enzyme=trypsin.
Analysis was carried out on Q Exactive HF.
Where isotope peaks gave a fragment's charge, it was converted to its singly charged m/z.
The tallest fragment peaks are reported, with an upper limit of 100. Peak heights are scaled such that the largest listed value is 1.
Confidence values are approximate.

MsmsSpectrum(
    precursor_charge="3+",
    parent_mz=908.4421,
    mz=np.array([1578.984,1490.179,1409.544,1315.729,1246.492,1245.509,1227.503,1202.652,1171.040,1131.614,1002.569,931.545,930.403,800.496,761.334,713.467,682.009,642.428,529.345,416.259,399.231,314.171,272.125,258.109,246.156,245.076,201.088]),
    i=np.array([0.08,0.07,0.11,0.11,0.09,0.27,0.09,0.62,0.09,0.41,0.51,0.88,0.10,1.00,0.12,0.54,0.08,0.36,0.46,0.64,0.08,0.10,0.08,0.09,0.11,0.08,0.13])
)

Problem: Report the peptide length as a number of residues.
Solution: It has 26 residues.

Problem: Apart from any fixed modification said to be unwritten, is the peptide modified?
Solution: No modification to report.

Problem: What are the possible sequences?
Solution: VSIEDEDAADEAYLAEAMSAIIGLAR
Probability: 99%
Other possibilities: none

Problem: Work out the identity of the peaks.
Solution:
246.156 y(2)
416.259 y(4)
529.345 y(5)
642.428 y(6)
713.467 y(7)
800.496 y(8)
931.545 y(9)
1002.569 y(10)
1131.614 y(11)
1202.652 y(12)
1315.729 y(13)
930.403 b(9)
1245.509 b(12)
399.231 y(4)-NH3
1227.503 b(12)-H2O
201.088 int(EA)
245.076 int(ED)
258.109 int(DAA)
272.125 int(AEA)
314.171 int(LAE)

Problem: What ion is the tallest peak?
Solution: Peak at m/z 800.496, assigned y(8): the last 8 residues (SAIIGLAR), charge 1+.